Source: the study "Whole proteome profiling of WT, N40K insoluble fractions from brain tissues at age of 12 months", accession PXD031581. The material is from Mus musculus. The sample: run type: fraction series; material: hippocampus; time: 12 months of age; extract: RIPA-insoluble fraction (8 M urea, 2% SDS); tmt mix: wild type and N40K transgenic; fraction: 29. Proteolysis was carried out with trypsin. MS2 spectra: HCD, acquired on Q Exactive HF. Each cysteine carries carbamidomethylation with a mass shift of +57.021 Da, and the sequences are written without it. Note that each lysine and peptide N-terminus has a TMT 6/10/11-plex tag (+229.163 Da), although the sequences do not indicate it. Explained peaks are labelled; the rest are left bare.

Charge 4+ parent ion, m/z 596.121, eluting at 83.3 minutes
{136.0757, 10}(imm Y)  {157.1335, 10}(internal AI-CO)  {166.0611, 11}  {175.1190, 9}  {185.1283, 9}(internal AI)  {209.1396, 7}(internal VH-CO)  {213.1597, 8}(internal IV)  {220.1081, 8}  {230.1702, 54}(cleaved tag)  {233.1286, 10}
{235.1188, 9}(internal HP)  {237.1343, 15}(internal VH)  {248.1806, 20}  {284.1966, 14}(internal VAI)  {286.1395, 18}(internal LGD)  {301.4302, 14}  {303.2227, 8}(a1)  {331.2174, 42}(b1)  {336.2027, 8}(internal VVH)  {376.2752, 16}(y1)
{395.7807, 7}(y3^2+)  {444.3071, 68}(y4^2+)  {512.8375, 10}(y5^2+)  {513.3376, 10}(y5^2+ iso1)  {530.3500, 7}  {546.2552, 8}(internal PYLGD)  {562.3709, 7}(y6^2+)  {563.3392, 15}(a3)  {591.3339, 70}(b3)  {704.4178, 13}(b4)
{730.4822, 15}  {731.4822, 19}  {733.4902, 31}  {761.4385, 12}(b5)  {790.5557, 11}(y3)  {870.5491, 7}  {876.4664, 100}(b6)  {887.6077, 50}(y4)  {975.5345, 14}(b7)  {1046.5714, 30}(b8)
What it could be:
1. TPYLGDVAIVVHPGKK [0.99]
Modified residues: only the fixed ones
Molecular formula: C103[13C]12H188N23[15N]3O27
Monoisotopic mass: 2380.4451 Da
Bonds covered: 12 of 15
Protein: Dihydropyrimidinase-related protein 5 (Dpysl5, Q9EQF6)
Taxon: Mus musculus
Residues whose order the peaks leave open: P2-Y3, I9-V10, G14-K15